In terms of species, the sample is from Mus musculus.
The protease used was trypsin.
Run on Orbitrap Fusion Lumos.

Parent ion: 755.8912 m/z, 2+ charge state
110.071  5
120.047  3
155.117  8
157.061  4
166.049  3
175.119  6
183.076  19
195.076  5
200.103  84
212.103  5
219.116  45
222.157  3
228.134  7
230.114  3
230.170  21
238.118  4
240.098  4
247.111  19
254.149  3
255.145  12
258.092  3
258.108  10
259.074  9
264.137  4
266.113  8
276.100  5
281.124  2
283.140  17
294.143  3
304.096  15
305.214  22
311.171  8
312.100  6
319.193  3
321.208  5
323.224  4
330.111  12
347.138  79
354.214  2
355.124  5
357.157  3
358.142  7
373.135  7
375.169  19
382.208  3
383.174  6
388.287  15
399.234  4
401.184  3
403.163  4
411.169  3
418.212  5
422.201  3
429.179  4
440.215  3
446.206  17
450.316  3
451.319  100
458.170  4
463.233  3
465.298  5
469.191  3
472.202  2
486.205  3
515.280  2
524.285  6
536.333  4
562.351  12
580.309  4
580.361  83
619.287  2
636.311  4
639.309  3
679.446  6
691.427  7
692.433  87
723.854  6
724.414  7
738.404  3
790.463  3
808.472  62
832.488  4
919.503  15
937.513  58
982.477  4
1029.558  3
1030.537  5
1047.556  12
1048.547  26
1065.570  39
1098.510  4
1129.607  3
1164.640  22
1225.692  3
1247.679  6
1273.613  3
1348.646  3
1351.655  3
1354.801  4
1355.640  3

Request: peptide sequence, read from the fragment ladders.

The precursor at m/z 755.8912 with charge 2+ has a neutral mass of 1509.768 Da.

With water plus a proton (19.018) as the starting point, the y ladder from the C-terminus reads:
y1 451.319: +432.301 = K(+304.21)
y2 580.361: +129.042 = E
y4 808.472: +228.111 = a gap that fits D + L/I, or E + V, or M + P (order open)
y5 937.513: +129.041 = E
y6 1065.570: +128.057 = Q
y7 1164.640: +99.070 = V
Between the last y ion and the whole peptide (MH+): 346.14 = a gap (residues unknown)

b ladder (N-terminus first), start = proton (1.007):
b2 200.103: +199.096 = a gap that fits A + Q (order open)
b3 347.138: +147.035 = M(+15.99)
b4 446.206: +99.068 = V

Reading, N- to C-terminus: (199.096 Da)M(ox)VQE(228.111 Da)EK(tmtpro) (unresolved stretches are given as masses).

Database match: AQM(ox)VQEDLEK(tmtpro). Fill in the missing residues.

199.096: AQ, 199.096 by calculation
228.111: DL, 228.111 by calculation
Whole peptide: calculated 1509.767 Da, measured 1509.768.

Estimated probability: 99%
Annotation: 451.319 y1 | 580.361 y2 | 808.472 y4 | 937.513 y5 | 1065.570 y6 | 1164.640 y7 | 200.103 b2 | 347.138 b3 | 446.206 b4 | 562.351 y2-H2O | 790.463 y4-H2O | 919.503 y5-H2O | 1047.556 y6-H2O | 1048.547 y6-NH3 | 524.285 y6-H2O²⁺ | 1247.679 y8-CH4SO | 183.076 b2-NH3 | 283.140 b3-CH4SO | 330.111 b3-NH3 | 382.208 b4-CH4SO | 429.179 b4-NH3 | 639.309 b6-CH4SO | 418.212 a4 | 219.116 int M(ox)V-CO | 228.134 int VQ | 230.114 int QE-CO | 240.098 int QE-H2O | 247.111 int M(ox)V | 258.108 int QE | 276.100 int QM(ox) | 355.124 int QED-H2O | 373.135 int QED | 375.169 int QM(ox)V | 472.202 int VQED | 305.214 intact tag